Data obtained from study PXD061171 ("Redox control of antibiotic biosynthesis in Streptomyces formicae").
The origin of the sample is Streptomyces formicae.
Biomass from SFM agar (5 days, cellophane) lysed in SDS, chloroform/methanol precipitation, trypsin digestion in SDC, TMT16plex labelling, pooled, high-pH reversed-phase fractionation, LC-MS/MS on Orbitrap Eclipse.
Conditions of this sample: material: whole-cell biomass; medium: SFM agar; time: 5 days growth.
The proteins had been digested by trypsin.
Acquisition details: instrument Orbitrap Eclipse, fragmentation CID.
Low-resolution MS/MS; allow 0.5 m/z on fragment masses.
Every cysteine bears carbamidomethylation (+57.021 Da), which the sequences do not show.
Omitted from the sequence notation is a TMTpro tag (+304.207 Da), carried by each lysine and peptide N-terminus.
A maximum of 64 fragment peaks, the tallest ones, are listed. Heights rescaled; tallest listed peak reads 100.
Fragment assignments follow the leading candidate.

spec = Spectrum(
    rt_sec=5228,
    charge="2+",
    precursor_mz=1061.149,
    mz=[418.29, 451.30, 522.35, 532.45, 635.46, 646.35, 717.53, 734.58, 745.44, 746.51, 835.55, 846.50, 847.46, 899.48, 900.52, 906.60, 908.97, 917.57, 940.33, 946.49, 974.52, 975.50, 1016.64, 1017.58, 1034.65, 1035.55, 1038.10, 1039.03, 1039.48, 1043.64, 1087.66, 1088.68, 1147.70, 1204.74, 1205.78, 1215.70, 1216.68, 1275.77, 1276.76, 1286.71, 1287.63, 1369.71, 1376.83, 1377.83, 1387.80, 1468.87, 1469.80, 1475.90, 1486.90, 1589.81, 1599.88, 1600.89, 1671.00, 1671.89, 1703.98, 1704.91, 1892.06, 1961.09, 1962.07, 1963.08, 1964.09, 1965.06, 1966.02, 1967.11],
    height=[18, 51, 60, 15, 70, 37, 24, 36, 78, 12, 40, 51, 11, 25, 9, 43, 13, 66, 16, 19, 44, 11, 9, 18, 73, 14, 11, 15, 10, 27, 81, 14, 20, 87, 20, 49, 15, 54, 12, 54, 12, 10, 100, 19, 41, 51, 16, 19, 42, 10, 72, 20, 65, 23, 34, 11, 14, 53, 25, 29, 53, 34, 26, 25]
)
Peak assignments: y1 (451.30), y2 (522.35), y3 (635.46), y4 (734.58), y5 (835.55), y6 (906.60), y7 (1034.65), y8 (1147.70), y9 (1204.74), y10 (1275.77), y11 (1376.83), y12 (1475.90), y13 (1589.81), y14 (1703.98), b1 (418.29), b2 (532.45), b3 (646.35), b4 (745.44), b5 (846.50), b6 (917.57), b7 (974.52), b8 (1087.66), b9 (1215.70), b10 (1286.71), b11 (1387.80), b12 (1486.90), b13 (1599.88), b14 (1671.00), y7-H2O (1016.64), y7-NH3 (1017.58), b6-H2O (899.48), b11-H2O (1369.71), b12-H2O (1468.87), a4 or y4-NH3 (717.53), b4 13C (746.51), b5 13C (847.46), b7 13C (975.50), y7 13C (1035.55), b8 13C (1088.68), y9 13C (1205.78), b9 13C (1216.68), y10 13C (1276.76), b10 13C (1287.63), y11 13C (1377.83), b13 13C (1600.89), b14 13C (1671.89), y14 13C (1704.91)
Suggested sequence: LNNVTAGIQATVLAK
Estimated probability: 99%
Formula: C82[13C]14H167N21[15N]4O27
Monoisotopic mass: 2120.2814 Da
Matched intensity: 81%
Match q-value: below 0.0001
Source protein: Cystathionine beta-synthase (KY5_3275c, A0A291Q9Y4)
Residues: 19-33